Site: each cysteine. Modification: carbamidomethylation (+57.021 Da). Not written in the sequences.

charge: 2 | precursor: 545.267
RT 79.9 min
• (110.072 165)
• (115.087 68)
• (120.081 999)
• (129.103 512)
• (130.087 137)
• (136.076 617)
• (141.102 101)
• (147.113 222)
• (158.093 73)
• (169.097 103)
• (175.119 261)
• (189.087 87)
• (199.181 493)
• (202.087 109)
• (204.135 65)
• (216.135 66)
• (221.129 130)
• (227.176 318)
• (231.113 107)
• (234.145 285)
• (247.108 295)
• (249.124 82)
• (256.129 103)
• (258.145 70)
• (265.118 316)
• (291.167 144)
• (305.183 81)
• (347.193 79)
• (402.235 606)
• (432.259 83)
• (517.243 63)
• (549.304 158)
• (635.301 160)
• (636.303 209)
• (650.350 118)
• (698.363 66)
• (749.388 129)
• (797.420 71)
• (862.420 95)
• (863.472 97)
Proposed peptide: EYFTFPASK
Est. probability: 99%
PTMs: none | Calculated monoisotopic mass: 1088.5179 Da | Share of listed intensity explained: 61% | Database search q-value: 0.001 | Protein match: Afadin (Afdn, Q9QZQ1) | Protein positions: 1229-1237 | Species: Mus musculus | Neutral mass: 1088.519 Da | Order not fixed by the main ion series: E1-Y2
Peak labels: 120.081 -> imm. F; 129.103 -> y1-H2O; 130.087 -> y1-NH3; 136.076 -> imm. Y; 141.102 -> internal PA-CO; 147.113 -> y1; 169.097 -> internal PA; 216.135 -> y2-H2O; 221.129 -> internal FT-CO; 231.113 -> internal FT-H2O; 234.145 -> y2; 249.124 -> internal FT; 256.129 -> internal PAS; 265.118 -> a2; 305.183 -> y3; 402.235 -> y4; 549.304 -> y5; 650.350 -> y6; 797.420 -> y7

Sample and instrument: Origin (species): Mus musculus. Experimental condition: strain: C57BL/6J; material: isolated lung alveolar type 2 cells; genotype: Sftpc I73T knock-in (I73T/CreERT). Proteins were subjected to digestion with trypsin. Setup: Q Exactive HF, HCD.